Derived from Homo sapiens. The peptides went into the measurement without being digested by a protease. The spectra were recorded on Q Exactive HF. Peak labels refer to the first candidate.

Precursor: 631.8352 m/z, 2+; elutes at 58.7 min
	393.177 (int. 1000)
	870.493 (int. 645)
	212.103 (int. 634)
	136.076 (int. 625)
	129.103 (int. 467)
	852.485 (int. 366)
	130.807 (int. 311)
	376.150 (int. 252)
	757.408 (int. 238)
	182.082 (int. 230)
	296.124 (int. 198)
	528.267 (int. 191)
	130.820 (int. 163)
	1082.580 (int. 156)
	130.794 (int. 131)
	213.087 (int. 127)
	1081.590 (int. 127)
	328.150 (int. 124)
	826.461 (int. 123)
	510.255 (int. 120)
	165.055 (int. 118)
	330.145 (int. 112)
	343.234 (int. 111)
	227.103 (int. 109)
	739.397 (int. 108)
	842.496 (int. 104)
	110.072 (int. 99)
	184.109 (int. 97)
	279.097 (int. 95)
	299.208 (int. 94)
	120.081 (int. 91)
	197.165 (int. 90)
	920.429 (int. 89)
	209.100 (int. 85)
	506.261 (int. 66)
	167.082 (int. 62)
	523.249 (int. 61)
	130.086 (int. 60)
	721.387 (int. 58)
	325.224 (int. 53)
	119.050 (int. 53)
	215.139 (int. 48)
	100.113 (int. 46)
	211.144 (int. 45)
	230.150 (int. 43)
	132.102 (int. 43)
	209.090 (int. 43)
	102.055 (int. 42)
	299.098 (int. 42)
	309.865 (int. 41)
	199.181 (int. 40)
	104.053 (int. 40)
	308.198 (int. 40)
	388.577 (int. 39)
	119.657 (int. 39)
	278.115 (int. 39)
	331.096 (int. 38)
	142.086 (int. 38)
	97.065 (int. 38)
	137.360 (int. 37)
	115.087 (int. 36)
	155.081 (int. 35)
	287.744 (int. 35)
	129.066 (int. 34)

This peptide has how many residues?
The peptide has 11 residues.

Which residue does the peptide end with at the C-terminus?
Y, tyrosine.

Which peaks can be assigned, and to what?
{"y1 +Y": 182.082, "y2 +N": 296.124, "y3 +P": 393.177, "y4 +L": 506.261, "y8": 920.429, "b2 +KT": 230.150, "b3 +L": 343.234, "b7": 757.408, "b8 +L": 870.493, "b10 +PN": 1081.590, "y2-H2O": 278.115, "y2-NH3": 279.097, "y3-NH3": 376.150, "b3-H2O": 325.224, "b7-H2O": 739.397, "b8-H2O": 852.485, "a8": 842.496, "internal PN-CO": 184.109, "internal PE-H2O": 209.090, "internal LP": 211.144, "internal PN": 212.103, "internal TL": 215.139, "internal PE": 227.103, "internal PET": 328.150, "internal PETSL": 528.267, "Imm-E": 102.055, "Imm-Y": 136.076}

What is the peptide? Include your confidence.
KTLPETSLPNY
How sure: secure
Next best: nothing close

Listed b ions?
b2, b3, b7, b8 and b10.

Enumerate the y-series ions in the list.
y1, y2, y3, y4 and y8.

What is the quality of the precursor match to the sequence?
Error in ppm: +0.3 (calculated m/z 631.8350).